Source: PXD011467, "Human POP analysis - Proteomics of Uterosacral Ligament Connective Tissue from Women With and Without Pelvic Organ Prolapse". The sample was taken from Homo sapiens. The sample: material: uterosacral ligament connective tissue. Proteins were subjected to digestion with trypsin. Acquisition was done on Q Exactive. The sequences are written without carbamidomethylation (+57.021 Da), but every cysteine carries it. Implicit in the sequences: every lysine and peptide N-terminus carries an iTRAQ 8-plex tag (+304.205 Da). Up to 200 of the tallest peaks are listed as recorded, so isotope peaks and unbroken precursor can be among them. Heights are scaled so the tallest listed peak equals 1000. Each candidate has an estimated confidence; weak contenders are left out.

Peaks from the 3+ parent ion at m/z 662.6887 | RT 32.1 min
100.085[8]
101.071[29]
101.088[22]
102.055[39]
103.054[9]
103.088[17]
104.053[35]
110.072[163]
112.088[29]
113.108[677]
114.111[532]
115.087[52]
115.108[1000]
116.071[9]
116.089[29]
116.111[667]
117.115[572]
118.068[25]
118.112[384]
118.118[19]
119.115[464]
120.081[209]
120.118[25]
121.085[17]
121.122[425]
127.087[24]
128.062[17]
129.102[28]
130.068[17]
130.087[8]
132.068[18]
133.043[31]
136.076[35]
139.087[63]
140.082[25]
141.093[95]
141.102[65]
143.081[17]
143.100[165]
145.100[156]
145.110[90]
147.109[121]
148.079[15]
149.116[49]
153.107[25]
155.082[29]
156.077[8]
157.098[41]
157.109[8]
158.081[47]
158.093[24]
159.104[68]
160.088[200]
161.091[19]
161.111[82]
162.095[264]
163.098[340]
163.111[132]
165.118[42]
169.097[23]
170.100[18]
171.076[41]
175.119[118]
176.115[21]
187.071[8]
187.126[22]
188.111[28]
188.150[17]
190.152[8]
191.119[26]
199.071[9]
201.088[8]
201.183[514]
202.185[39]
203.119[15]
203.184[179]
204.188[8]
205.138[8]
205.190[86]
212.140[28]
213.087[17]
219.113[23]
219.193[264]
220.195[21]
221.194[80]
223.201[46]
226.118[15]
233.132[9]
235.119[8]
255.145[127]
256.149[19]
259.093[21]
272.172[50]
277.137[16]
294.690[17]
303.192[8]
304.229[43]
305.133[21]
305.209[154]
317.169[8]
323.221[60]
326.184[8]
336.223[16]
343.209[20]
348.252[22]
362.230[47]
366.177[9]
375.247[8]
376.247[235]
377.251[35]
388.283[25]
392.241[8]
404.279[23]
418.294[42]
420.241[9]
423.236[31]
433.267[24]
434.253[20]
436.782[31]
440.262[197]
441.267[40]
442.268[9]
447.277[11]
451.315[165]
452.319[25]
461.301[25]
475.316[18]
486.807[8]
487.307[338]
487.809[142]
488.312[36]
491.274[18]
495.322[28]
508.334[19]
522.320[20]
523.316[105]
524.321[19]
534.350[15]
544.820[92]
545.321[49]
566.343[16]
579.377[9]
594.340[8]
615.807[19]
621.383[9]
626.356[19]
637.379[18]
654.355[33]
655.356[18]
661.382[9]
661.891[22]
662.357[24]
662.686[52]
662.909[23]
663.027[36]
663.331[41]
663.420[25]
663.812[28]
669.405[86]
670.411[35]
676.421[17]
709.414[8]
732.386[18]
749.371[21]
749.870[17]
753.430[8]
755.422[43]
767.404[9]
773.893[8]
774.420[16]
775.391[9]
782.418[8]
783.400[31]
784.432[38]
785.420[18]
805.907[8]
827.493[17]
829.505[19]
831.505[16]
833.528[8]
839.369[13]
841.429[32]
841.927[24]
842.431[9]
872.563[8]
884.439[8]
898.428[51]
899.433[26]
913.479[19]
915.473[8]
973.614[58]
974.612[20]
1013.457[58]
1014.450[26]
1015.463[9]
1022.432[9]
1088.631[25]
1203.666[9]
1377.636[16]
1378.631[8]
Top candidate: AFMEDN[Deamidated]TKPAPR
Confidence in the match: 0.99
Also possible: none found
Chemical formula: C73[13C]14H140N22[15N]2O26S
Bond coverage: 11 of 11
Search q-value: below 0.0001
Protein match: Olfactomedin-like protein 1 (OLFML1, Q6UWY5)
Protein's organism: Homo sapiens
Observed mass: 1985.044 Da
Residues whose order the peaks leave open: none
Annotation:
102.055 imm(E)
104.053 imm(M)
112.088 imm(R-NH3)
113.108 tag reporter
114.111 tag reporter
115.108 tag reporter
116.111 tag reporter
117.115 tag reporter
118.112 tag reporter
118.118 tag reporter
119.115 tag reporter
120.118 tag reporter
121.122 tag reporter
157.109 y1-H2O
158.093 y1-NH3
175.119 y1
255.145 y2-NH3
256.149 y2-NH3 iso1
272.172 y2
326.184 y3-NH3
343.209 y3
348.252 a1
376.247 b1
377.251 b1 iso1
423.236 y4-NH3
436.782 y5++
440.262 y4
441.267 y4 iso1
442.268 y4 iso2
487.307 y6++
487.809 y6++ iso1
488.312 y6++ iso2
495.322 a2
523.316 b2
524.321 b2 iso1
544.820 y7++
545.321 y7++ iso1
626.356 a3
654.355 b3
655.356 b3 iso1
662.686 precursor+++
663.027 precursor+++ iso1
732.386 y10++
773.893 b8++
783.400 b4
805.907 y11++
872.563 y5
898.428 b5
899.433 b5 iso1
973.614 y6
974.612 y6 iso1
1013.457 b6
1088.631 y7
1203.666 y8